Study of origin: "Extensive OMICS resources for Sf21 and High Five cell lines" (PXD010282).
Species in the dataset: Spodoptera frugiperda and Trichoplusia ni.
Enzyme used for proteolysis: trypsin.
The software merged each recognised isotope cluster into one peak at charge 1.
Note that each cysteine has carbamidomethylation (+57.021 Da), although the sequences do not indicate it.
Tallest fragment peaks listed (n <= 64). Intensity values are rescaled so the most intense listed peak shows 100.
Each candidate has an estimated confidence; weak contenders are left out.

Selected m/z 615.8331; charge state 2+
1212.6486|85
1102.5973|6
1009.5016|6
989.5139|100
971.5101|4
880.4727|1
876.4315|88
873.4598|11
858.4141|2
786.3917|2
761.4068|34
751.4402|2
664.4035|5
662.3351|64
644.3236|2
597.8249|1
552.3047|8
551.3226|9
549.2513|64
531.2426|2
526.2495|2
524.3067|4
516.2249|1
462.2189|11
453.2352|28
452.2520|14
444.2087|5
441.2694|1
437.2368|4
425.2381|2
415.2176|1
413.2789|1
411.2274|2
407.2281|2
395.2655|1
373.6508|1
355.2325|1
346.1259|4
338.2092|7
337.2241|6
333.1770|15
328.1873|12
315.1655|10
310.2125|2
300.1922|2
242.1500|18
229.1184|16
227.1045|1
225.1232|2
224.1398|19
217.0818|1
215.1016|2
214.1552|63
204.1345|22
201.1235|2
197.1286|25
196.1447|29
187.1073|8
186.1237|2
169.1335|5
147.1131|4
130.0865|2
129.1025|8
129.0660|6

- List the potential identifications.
  QIIDVISEEGK, 0.99

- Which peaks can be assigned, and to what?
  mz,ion
129.1025,y1-H2O
130.0865,y1-NH3
147.1131,y1
186.1237,y2-H2O
187.1073,y2-NH3
201.1235,internal IS
204.1345,y2
214.1552,a2
215.1016,internal DV
217.0818,internal SE
224.1398,b2-H2O
225.1232,b2-NH3
229.1184,internal ID
242.1500,b2
300.1922,internal VIS
315.1655,y3-H2O
328.1873,internal IDV
333.1770,y3
337.2241,b3-H2O
338.2092,b3-NH3
346.1259,internal SEE
355.2325,b3
415.2176,internal DVIS
441.2694,internal IIDV
444.2087,y4-H2O
452.2520,b4-H2O
453.2352,b4-NH3
462.2189,y4
531.2426,y5-H2O
549.2513,y5
551.3226,b5-H2O
552.3047,b5-NH3
644.3236,y6-H2O
662.3351,y6
664.4035,b6-H2O
751.4402,b7-H2O
761.4068,y7
858.4141,y8-H2O
876.4315,y8
880.4727,b8-H2O
971.5101,y9-H2O
989.5139,y9
1102.5973,y10

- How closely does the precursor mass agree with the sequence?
  The error is +1.1 ppm relative to the theoretical m/z of 615.8324.

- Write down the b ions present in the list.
  b2 and b3.